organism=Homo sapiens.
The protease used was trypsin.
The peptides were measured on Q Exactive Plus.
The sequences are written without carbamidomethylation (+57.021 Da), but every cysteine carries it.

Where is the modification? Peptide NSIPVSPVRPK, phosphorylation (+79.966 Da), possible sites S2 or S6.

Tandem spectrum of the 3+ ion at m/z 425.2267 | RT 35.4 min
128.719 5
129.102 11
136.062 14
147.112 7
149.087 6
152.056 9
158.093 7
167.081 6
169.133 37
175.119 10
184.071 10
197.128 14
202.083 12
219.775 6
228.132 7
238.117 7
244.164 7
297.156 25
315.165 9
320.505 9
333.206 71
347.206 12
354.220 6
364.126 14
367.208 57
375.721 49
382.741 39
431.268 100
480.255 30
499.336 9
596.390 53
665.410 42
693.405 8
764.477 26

S6 carries the modification: NSIPVS(+79.97)PVRPK. Modification at S6 explains b(2) at 202.083, b(3) at 315.165 and y(8)^2 at 480.255; modification at S2 does not.

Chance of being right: 0.99
Peak annotations: 129.102 y(1)-H2O, 147.112 y(1), 169.133 int(PV-CO), 184.071 b(2)-H2O, 197.128 int(PV), 202.083 b(2), 244.164 y(2), 297.156 b(3)-H2O, 315.165 b(3), 320.505 y(8)^3, 333.206 y(6)-H3PO4^2, 364.126 int(PVS(+79.97)), 382.741 y(7)-H3PO4^2, 431.268 y(8)-H3PO4^2, 480.255 y(8)^2, 499.336 y(4), 596.390 y(5), 665.410 y(6)-H3PO4, 764.477 y(7)-H3PO4